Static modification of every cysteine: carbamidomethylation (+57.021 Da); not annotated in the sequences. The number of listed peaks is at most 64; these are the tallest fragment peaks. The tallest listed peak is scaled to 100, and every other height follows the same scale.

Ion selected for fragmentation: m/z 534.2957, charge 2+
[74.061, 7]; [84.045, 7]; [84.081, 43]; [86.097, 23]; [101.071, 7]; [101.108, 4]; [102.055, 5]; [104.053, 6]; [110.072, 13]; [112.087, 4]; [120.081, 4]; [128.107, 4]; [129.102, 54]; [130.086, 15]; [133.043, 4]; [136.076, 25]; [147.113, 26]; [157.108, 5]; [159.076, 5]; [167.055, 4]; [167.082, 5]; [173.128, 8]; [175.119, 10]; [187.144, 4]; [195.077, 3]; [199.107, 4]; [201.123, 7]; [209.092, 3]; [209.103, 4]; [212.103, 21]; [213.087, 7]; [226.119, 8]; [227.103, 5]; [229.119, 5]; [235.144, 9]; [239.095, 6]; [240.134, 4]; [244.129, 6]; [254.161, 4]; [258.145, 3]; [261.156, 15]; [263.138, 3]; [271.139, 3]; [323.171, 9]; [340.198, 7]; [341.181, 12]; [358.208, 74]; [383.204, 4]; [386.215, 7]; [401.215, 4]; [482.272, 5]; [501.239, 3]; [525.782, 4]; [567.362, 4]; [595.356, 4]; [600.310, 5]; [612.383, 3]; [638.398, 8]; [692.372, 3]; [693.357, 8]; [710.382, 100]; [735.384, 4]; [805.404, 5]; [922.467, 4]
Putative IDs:
- RPEVLDPNK (0.99)
Elemental formula: C46H78N14O15 | Calculated monoisotopic mass: 1066.5771 Da | Precursor mass error: -0.2 ppm | Cleavages seen: 7 of 8 | Source protein: Cytochrome b-c1 complex subunit Rieske, mitochondrial (UQCRFS1, A0A0F6MX77) | Protein's organism: Sparus aurata | Neutral mass: 1066.577 Da | Order not fixed by the main ion series: R1-P2
Fragment matches: 147.113: y1, 261.156: y2, 358.208: y3, 254.161: b2, 383.204: b3, 482.272: b4, 595.356: b5, 710.382: b6, 129.102: y1-H2O, 130.086: y1-NH3, 244.129: y2-NH3, 340.198: y3-H2O, 341.181: y3-NH3, 692.372: b6-H2O, 693.357: b6-NH3, 567.362: a5, 525.782: precursor-NH3(2+), 199.107: internal PE-CO, 201.123: internal EV-CO, 209.092: internal PE-H2O, 212.103: internal PN, 213.087: internal DP, 227.103: internal PE, 229.119: internal EV, 84.045: imm(E-H2O), 84.081: imm(K-NH3), 86.097: imm(L/I), 101.108: imm(K), 102.055: imm(E), 112.087: imm(R-NH3)

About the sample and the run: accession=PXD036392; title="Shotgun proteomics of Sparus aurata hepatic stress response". Species sampled: Sparus aurata. Proteins were cut into peptides with trypsin. For these measurements the instrument was Q Exactive.